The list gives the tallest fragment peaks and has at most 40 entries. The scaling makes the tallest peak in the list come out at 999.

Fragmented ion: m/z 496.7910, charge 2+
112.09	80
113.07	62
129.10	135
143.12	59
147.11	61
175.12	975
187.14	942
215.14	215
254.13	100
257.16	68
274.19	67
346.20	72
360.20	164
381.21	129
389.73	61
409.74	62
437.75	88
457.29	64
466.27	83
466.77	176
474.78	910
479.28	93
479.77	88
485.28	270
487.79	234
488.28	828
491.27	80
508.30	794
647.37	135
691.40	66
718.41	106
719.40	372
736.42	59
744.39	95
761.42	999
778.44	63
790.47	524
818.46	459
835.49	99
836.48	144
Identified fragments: 112.09 is imm. R-NH3; 175.12 is y1; 187.14 is a2; 215.14 is b2; 257.16 is y2-NH3; 274.19 is y2; 360.20 is b6^2+; 381.21 is y6-NH3^2+; 389.73 is y6^2+; 409.74 is b7^2+; 437.75 is y7-NH3^2+; 457.29 is a4; 485.28 is b4; 487.79 is precursor-H2O^2+; 488.28 is precursor-NH3^2+; 491.27 is y4-NH3; 508.30 is y4; 647.37 is y5-NH3; 691.40 is a6; 719.40 is b6; 761.42 is y6-NH3; 778.44 is y6; 790.47 is a7; 818.46 is b7
Peptide matches: {"TINRPHVR": 0.95}
Molecular formula: C42H73N17O11 | Precursor mass error: -0.1 ppm | Matched intensity: 77% | Bonds covered: 4 of 7 | Organism: Akkermansia muciniphila | Precursor neutral mass: 991.567 Da | Peptide ends: one end was not made by the enzyme

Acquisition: The specimen is from Akkermansia muciniphila ATCC BAA-835. Sample details: strain: MucT (ATCC BAA-835); material: cells; medium: basal medium; treatment: vehicle control; time: 21 h. The proteins had been digested by trypsin. For these measurements the instrument was Orbitrap Exploris 480 and fragmentation was done by HCD.